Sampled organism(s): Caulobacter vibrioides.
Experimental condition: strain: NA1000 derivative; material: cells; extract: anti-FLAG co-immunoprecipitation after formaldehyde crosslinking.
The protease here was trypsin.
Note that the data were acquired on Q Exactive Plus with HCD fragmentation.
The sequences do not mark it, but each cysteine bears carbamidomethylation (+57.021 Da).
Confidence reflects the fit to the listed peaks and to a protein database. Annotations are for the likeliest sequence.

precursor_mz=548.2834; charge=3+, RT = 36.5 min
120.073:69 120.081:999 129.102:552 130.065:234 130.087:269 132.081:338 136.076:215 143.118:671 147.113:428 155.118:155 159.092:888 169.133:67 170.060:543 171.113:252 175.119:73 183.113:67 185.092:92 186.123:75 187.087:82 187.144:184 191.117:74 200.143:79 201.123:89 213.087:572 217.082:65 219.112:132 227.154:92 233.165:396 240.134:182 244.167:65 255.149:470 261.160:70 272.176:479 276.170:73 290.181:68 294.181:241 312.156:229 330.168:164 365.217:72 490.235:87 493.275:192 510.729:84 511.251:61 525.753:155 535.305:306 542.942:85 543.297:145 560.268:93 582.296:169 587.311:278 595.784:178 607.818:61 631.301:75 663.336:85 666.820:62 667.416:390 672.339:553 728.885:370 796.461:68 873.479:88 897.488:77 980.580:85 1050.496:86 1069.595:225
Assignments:
* 120.081 = Imm-F
* 129.102 = y1-18
* 130.087 = y1-17
* 147.113 = y1
* 159.092 = Imm-W
* 183.113 = y3^2
* 272.176 = a2
* 276.170 = y2-18
* 294.181 = y2
* 365.217 = y3
* 493.275 = y5
* 510.729 = b8-17^2
* 543.297 = y10^2
* 595.784 = b10-17^2
* 607.818 = y11^2
* 631.301 = b11-17^2
* 663.336 = y12-18^2
* 666.820 = b12-17^2
* 672.339 = y12^2
* 728.885 = y13^2
Top hit: WLEEARDHLGAAFK (almost certain)
PTMs: none; Calculated monoisotopic mass: 1641.8263 Da; Precursor mass error: +1.2 ppm; Share of listed intensity explained: 42%; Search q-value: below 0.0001; Protein: MA superfamily peptidase (CCNA_01122, A0A0H3C6I6); Organism: Caulobacter vibrioides